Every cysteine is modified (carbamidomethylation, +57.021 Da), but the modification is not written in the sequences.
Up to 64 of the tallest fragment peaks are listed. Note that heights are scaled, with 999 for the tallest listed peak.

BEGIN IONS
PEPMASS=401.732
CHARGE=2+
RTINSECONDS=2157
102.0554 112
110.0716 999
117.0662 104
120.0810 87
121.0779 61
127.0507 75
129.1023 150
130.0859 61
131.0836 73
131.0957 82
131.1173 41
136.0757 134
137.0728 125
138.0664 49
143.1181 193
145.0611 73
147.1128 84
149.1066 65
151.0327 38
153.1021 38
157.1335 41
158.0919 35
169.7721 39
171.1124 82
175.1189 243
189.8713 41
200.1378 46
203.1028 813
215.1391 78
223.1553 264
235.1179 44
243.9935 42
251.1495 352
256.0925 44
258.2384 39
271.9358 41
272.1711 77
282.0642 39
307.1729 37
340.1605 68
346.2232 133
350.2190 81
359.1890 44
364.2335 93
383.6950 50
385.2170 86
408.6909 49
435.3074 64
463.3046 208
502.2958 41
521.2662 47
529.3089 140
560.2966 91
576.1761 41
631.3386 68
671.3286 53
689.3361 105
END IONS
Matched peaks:
110.07  immonium H
203.10  y2
223.16  a2
235.12  internal-HP
251.15  b2
340.16  y3
346.22  b3-18
350.22  internal-IVH
364.23  b3
435.31  a4
463.30  b4
Peptide call: HLIVHPS (prob. 50%)

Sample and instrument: The sample was taken from Physcomitrium patens. The sample: material: protonema; treatment: high light; time: 1 h; mixed genotypes: wild type background (plastid roGFP2 sensor line) and gr1 knockout. Digestion enzyme: trypsin. Mass spectrometer: Q Exactive. Fragmentation method: HCD.